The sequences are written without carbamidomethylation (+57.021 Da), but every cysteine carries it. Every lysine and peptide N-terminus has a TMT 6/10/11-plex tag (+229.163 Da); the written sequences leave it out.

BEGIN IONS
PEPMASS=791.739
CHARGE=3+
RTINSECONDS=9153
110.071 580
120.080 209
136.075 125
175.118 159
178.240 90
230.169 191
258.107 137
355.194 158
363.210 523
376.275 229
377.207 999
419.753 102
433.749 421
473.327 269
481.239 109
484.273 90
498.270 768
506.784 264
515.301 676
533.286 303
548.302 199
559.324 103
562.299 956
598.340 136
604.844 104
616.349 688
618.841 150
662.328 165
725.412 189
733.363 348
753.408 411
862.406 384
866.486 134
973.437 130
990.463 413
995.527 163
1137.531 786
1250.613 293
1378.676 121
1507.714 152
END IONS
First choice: GLDTHLEQIFQEAEGMVAR, high, 99%
Modified residues: only the fixed ones
Calculated mass: 2372.1997 Da
Intensity explained: 83%
Protein: Spectrin beta chain (SPTB, A0ABI8ABE0)
Neutral mass: 2372.195 Da
Matched peaks: H immonium 110.07 | F immonium 120.08 | y1 175.12 | tag ion 230.17 | internal-EQ 258.11 | b5++ 377.21 | b6++ 433.75 | internal-THLE 481.24 | internal-LEQI 484.27 | b7++ 498.27 | b3 515.30 | y5 533.29 | b8++ 562.30 | b4-H2O 598.34 | b4 616.35 | b9++ 618.84 | y6 662.33 | a5 725.41 | y7 733.36 | b5 753.41 | y8 862.41 | b6 866.49 | y9-NH3 973.44 | y9 990.46 | b7 995.53 | y10 1137.53 | y11 1250.61 | y12 1378.68 | y13 1507.71

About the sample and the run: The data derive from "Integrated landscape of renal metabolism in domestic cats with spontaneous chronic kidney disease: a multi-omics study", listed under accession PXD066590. Sample from Felis catus. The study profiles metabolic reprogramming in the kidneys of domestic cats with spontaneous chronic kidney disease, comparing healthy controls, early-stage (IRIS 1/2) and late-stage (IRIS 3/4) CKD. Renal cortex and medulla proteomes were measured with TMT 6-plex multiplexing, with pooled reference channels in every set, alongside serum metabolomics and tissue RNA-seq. Conditions of this sample: material: kidney cortex. Proteolysis was carried out with trypsin. Data acquired on Orbitrap Fusion Lumos.